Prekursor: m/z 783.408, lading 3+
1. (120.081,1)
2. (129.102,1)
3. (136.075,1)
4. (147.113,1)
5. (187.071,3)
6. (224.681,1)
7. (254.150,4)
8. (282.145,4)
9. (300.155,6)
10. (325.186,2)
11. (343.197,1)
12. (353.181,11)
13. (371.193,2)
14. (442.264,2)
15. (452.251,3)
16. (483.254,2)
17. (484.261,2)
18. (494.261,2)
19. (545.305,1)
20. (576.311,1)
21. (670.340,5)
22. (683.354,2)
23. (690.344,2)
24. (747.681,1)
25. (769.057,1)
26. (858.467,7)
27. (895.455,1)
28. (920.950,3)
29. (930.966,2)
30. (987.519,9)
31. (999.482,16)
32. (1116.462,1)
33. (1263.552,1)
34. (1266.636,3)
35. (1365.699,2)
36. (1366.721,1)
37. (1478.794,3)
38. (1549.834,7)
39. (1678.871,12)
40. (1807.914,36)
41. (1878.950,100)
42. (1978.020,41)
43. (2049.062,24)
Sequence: EGLAVAEEALVDH[Carbamidomethyl]VAELTATPR 70%; alternatively another sequence or form 30%
Neutral mass: 2347.202 Da
Marked peaks:
b2	187.071
b3-H2O	282.145
b3	300.155
a4	343.197
b4-H2O	353.181
b4	371.193
b5-H2O	452.251
y5	545.305
y10²⁺	576.311
b7	670.340
y12²⁺	683.354
y8	858.467
y16-H2O²⁺	895.455
y17-H2O²⁺	930.966
y11	1266.636
y12	1365.699
y13	1478.794
y14	1549.834
y15	1678.871
y16	1807.914
y17	1878.950
y18	1978.020
y19	2049.062

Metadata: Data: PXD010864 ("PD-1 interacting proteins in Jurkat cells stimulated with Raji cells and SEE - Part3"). This one is from Homo sapiens. Recorded for this sample: strain: Jurkat T cells with Raji B cells; material: cell lysate; extract: Strep-Tactin affinity purification of PD-1 complexes. Digestion of the proteins employed trypsin. The instrument used was Orbitrap Fusion Lumos. These are deconvoluted peaks, so an ion of higher charge, the precursor included, can appear at its 1+ m/z.